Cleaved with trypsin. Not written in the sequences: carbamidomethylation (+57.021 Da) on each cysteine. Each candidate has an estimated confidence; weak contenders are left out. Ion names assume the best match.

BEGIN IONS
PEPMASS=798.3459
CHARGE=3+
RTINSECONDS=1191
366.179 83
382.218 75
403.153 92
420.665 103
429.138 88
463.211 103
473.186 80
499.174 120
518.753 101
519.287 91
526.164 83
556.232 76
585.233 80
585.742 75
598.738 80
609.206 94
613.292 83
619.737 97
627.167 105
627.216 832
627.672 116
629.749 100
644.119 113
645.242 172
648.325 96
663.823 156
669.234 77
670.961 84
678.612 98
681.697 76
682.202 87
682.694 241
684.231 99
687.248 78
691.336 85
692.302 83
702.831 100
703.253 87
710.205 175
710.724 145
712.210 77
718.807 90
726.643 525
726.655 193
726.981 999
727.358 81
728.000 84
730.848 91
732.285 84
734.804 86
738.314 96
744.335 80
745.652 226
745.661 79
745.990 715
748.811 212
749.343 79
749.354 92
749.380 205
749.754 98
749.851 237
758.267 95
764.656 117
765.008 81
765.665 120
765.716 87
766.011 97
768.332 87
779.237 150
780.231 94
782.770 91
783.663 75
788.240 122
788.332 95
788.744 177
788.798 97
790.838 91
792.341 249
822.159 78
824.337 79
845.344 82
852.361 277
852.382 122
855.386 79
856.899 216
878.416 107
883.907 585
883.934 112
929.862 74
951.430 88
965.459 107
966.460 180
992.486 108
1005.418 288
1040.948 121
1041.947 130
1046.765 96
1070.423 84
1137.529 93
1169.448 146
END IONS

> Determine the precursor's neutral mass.
2392.016 Da. Working: subtract the proton mass 1.00728 from the m/z, then multiply by 3.

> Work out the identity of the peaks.
y4 = 519.287, y5 +E = 648.325, y6 +T = 749.380, y7 +E = 878.416, y8 +S = 965.459, y9 2+ +A = 518.753, y10 +T = 1137.529, y16 2+ = 855.386, y17 2+ +G = 883.907, y18 2+ +Y(+79.97) = 1005.418, y19 2+ +A = 1040.948, y20 3+ +P = 726.643, y21 3+ +G = 745.652, y22 3+ +G = 764.656, b6 = 627.216, b7 +G = 684.231, b12 = 1169.448, b5-H2O = 366.179, b6-H2O = 609.206, precursor-H2O 3+ = 792.341, y20 3+ 13C = 726.981

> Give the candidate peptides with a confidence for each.
TGGPAY(+79.97)GPSSDVSTASETESEKR, almost certain, 99%